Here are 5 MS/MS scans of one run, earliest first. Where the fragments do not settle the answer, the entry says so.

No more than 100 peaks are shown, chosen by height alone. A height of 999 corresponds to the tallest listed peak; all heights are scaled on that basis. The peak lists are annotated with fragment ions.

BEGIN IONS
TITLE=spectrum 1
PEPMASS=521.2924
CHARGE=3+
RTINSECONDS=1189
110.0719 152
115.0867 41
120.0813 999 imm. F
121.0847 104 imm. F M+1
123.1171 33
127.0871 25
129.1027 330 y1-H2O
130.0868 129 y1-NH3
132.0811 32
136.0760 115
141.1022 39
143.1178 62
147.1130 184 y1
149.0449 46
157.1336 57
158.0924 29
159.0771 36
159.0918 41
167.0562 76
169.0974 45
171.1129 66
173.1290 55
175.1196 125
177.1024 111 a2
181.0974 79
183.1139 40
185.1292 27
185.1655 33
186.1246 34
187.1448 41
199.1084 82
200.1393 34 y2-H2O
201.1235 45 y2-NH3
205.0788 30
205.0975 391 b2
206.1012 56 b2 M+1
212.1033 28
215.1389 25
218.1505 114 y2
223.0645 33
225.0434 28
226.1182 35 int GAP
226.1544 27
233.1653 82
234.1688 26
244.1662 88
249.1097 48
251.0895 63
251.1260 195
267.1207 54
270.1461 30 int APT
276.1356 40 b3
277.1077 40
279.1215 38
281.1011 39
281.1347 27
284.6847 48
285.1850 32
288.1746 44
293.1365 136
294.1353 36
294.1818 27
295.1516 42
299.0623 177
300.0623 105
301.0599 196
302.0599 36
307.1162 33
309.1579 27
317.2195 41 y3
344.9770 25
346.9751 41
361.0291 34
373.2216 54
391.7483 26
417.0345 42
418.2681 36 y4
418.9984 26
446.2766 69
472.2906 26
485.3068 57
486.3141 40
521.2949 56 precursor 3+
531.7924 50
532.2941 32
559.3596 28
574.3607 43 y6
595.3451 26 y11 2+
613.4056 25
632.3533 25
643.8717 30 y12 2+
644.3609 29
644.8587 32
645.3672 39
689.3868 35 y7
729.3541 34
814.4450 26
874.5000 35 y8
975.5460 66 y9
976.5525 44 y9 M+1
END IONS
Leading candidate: FGAPTITK(cam)DGVTVAK
Match confidence: more likely than not
Also possible: n/a
Neutral mass: 1560.855 Da

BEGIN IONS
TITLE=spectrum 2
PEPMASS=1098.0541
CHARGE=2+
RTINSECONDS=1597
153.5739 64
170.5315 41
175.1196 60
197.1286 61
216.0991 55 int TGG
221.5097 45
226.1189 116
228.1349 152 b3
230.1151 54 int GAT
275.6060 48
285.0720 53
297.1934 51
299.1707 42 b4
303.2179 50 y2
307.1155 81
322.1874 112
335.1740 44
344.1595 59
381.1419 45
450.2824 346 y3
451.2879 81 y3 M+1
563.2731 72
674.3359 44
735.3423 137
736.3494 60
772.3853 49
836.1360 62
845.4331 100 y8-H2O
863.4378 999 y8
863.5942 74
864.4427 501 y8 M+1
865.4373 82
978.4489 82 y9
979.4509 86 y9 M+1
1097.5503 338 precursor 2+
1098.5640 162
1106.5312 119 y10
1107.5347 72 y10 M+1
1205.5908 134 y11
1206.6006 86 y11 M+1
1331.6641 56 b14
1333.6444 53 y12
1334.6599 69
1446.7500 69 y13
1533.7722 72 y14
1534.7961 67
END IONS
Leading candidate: GIGATGGFSLQVQDPSGGDFRK picked at isotope +1
Match confidence: almost certain
Also possible: n/a
PTMs: none
From protein: Multidrug efflux system protein (NITMOv2_0025, A0A0K2G6J6)
Neutral mass: 2194.094 Da (M+1 peak)

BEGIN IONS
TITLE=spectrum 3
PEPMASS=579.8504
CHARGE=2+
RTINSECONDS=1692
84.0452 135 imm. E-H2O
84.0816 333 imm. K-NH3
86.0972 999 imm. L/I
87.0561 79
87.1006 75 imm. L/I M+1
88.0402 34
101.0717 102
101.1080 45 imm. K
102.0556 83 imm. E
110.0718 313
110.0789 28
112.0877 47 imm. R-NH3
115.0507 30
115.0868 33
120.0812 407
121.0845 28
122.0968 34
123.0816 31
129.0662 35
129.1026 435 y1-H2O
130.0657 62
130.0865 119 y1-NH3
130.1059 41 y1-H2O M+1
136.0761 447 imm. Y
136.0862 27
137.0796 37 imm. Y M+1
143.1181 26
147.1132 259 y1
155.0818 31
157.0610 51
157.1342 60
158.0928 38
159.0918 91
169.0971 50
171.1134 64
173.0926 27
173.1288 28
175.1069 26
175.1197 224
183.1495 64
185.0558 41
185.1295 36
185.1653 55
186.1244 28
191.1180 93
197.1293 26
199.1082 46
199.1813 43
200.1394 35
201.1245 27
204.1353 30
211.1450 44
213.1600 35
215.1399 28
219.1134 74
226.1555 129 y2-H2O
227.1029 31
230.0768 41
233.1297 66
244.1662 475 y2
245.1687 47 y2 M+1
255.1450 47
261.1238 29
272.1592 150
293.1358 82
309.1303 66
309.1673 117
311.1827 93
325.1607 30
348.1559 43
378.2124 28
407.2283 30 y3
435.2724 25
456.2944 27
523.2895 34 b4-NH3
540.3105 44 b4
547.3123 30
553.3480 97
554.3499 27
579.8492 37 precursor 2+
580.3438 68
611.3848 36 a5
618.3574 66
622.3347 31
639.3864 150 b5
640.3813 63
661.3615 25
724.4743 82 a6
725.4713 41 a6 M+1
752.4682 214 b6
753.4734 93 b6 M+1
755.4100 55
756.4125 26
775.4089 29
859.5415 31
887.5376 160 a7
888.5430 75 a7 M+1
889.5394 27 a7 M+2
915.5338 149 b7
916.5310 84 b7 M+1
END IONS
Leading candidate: (fo)-RIEIVLYPK
Match confidence: about even
Also possible: n/a
Neutral mass: 1157.686 Da

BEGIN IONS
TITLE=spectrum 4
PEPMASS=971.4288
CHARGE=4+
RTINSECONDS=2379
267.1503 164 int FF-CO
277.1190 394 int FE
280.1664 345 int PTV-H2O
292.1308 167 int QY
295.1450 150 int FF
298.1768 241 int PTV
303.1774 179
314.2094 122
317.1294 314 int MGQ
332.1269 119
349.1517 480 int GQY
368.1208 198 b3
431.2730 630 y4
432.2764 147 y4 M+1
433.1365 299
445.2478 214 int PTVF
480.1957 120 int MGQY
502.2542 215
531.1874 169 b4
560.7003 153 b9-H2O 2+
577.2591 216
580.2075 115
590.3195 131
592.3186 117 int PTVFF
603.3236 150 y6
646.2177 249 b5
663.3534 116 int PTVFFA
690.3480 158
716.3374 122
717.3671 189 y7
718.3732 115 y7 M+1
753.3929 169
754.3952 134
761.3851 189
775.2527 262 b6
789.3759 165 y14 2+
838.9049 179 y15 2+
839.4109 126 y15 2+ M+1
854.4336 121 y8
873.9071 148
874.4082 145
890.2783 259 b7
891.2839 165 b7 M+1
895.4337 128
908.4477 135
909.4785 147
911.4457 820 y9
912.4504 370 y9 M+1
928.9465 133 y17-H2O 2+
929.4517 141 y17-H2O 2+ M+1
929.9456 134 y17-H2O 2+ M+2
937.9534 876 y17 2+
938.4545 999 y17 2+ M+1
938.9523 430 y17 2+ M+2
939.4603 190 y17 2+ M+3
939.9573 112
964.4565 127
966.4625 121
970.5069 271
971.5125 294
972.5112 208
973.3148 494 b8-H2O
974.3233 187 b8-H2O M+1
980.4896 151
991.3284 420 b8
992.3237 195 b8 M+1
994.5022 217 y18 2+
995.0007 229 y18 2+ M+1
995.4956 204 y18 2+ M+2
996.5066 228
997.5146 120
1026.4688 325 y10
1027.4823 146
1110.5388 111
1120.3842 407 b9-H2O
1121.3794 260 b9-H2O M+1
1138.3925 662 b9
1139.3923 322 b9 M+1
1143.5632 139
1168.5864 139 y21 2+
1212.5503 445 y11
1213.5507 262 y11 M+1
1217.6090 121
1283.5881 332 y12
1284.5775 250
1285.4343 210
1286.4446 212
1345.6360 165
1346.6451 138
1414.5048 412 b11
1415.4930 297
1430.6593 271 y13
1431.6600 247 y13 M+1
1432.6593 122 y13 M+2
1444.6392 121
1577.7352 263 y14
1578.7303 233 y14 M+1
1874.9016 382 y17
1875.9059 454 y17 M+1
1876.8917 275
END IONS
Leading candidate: DHDYDEDTFFEMGQYIPTVFFAWDGHNGDAGRK picked at isotope +2
Match confidence: almost certain
Also possible: n/a
PTMs: none
From protein: Putative Nitrite oxidoreductase, cytochrome c containing membrane subunit (NITMOv2_3640, A0A0K2GHE3)
Neutral mass: 3881.686 Da (M+2 peak)

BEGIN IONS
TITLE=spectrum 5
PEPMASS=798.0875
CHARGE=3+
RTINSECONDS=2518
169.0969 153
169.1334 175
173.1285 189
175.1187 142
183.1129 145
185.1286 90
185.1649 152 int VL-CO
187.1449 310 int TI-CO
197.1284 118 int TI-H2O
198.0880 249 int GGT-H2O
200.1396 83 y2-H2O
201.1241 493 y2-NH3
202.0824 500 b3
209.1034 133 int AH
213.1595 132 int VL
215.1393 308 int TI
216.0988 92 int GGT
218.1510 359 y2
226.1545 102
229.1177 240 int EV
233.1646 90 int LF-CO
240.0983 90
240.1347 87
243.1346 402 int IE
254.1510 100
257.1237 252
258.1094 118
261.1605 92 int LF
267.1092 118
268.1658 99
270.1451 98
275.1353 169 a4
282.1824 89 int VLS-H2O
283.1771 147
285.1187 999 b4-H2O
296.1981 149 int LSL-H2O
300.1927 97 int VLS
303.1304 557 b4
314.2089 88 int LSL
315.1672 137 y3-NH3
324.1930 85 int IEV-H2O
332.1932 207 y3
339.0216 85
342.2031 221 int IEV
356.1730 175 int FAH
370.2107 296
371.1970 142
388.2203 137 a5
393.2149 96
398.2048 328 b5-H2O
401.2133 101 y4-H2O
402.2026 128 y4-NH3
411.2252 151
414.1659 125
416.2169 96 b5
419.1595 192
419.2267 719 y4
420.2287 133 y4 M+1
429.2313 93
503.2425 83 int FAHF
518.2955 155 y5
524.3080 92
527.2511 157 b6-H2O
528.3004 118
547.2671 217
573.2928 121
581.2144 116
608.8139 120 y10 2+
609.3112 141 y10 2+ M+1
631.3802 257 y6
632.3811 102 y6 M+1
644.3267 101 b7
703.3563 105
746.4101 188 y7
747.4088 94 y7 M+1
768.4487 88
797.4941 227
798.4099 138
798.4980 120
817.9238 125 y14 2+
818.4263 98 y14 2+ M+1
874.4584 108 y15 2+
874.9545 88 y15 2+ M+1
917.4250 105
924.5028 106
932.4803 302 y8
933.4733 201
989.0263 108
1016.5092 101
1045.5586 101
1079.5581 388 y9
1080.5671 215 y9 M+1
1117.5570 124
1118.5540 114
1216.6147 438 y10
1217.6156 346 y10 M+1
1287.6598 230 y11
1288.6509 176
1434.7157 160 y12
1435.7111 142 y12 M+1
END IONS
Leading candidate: SGGTIEVLSLFAHFWDLVSNAK picked at isotope +1
Match confidence: almost certain
Also possible: n/a
PTMs: none
From protein: Glucose-6-phosphate isomerase (NITMOv2_0275, A0A0K2G769)
Neutral mass: 2391.241 Da (M+1 peak)

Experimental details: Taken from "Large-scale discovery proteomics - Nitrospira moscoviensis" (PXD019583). Biological source: Nitrospira moscoviensis. Proteolytic enzyme: trypsin. Instrument | Q Exactive.